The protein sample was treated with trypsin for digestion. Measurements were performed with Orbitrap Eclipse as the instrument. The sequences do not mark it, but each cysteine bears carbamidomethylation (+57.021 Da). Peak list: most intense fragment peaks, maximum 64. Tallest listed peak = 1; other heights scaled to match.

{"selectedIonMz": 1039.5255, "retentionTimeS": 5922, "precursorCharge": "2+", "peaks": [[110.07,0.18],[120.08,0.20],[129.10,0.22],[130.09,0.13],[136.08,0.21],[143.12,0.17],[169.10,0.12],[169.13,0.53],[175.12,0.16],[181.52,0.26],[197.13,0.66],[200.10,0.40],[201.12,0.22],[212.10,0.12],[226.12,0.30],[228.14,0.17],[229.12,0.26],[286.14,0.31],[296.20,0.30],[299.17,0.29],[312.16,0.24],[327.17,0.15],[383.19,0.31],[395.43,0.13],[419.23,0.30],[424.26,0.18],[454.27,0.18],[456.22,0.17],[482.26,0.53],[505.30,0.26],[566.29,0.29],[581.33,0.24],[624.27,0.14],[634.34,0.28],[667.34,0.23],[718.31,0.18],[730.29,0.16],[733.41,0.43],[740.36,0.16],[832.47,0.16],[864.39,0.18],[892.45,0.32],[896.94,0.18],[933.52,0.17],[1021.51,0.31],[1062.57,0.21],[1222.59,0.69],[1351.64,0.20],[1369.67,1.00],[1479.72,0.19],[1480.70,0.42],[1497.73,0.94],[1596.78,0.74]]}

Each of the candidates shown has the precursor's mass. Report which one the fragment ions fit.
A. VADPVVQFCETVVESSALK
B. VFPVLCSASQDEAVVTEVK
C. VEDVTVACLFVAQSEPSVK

A
Matches (b and y ions) = 15 for A, 0 for B and 1 for C.

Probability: 99%
What each peak is: y5 505.30; y6 634.34; y7 733.41; y8 832.47; y9 933.52; y10 1062.57; y11 1222.59; y12 1369.67; y13 1497.73; y14 1596.78; y16 2+ 896.94; b3 286.14; b4 383.19; b5 482.26; b6 581.33; y1-H2O 129.10; y1-NH3 130.09; y12-H2O 1351.64; y13-H2O 1479.72; y13-NH3 1480.70; y13-H2O 2+ 740.36; a2 143.12; a5 454.27; int. PV-CO 169.13; int. PV 197.13; int. TV 201.12; int. VQ 228.14; int. VE 229.12; int. PVV 296.20; int. DPV 312.16; int. PVVQ 424.26; Imm-F 120.08